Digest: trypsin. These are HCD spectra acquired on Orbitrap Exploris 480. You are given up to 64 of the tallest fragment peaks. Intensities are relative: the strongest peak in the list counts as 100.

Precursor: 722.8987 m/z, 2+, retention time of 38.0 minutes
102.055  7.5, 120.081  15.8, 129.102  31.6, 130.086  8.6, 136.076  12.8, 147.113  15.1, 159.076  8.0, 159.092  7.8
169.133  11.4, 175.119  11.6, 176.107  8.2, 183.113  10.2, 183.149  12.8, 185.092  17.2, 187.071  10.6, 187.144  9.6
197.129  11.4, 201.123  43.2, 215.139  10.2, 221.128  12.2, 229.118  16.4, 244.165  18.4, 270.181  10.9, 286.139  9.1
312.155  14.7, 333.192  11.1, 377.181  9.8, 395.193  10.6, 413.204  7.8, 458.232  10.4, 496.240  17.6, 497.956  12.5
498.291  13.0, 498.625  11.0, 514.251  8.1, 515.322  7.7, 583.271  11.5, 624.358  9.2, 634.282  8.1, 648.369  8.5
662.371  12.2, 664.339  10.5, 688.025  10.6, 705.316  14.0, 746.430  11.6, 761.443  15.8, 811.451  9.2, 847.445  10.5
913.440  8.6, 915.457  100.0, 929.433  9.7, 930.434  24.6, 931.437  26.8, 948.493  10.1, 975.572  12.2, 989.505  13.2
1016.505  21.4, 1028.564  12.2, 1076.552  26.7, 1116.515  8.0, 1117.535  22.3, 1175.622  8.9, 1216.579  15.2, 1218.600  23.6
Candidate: VGIVGATGQVGTVMR
Confidence in the match: probable
Modified residues: none
Formula: C61H109N19O19S
Calculated monoisotopic mass: 1443.7868 Da
Share of listed intensity explained: 13%
Precursor neutral mass: 1443.783 Da
Residues the ladder does not order: V1-I3, G5-A6, G8-Q9, V10-M14
Identified fragments:
- a2, 129.102
- y1, 175.119
- b3, 270.181
- y6, 662.371
- y8, 847.445
- y9, 948.493
- y11, 1076.552
- y12, 1175.622
Likely also present: EVTTTPLAADDWK/2 at m/z 723.86, with y1 147.113, b2 229.118, y2 333.192, y5 634.282, y6 705.316, y8 915.457, y9 1016.505, y11 1218.600